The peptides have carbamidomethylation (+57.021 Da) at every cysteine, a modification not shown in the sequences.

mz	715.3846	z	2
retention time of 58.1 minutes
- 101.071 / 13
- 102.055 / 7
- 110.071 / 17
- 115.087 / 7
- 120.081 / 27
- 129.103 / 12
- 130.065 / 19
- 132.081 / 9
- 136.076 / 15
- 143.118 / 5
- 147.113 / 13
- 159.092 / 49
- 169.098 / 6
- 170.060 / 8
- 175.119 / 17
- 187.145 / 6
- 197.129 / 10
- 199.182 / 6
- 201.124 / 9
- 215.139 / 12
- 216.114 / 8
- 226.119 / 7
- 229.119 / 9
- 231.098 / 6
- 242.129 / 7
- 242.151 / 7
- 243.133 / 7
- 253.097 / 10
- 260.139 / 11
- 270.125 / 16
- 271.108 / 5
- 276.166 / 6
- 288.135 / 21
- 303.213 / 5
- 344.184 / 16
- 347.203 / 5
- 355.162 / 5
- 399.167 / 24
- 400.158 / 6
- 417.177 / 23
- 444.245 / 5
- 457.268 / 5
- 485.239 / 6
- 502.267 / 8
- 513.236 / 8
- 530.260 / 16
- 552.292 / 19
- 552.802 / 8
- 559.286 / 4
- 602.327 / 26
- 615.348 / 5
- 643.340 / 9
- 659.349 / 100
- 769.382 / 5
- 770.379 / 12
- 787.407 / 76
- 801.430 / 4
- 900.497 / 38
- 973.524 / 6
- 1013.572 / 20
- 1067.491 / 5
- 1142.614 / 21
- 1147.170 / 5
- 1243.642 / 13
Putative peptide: WTELLQGPSAATR
Assignment confidence: 0.99
Modifications: none
Chemical formula: C63H100N18O20
Calculated monoisotopic mass: 1428.7361 Da
Mass error: +12.9 ppm
Bonds covered: 9 of 12
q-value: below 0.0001
From protein: Syntaxin-6 (Stx6, Q9JKK1)
Taxon: Mus musculus
Precursor neutral mass: 1428.755 Da
Order not fixed by the main ion series: W1-T2, P8-A10
Matched peaks: 175.119 y1, 276.166 y2, 347.203 y3, 602.327 y6, 659.349 y7, 787.407 y8, 900.497 y9, 1013.572 y10, 1142.614 y11, 288.135 b2, 417.177 b3, 530.260 b4, 643.340 b5, 769.382 y8-H2O, 770.379 y8-NH3, 270.125 b2-H2O, 399.167 b3-H2O, 260.139 a2, 502.267 a4, 615.348 a5, 215.139 int. EL-CO, 231.098 int. TE, 242.151 int. LQ, 243.133 int. EL, 344.184 int. TEL, 457.268 int. TELL, 101.071 Q immonium, 102.055 E immonium, 159.092 W immonium

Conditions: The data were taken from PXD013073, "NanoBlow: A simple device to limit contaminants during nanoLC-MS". Species sampled: Mus musculus. Conditions of this sample: material: brain tryptic digest; dose: 100 ng peptide injected. Digest: trypsin. Acquisition details: instrument Q Exactive, fragmentation HCD.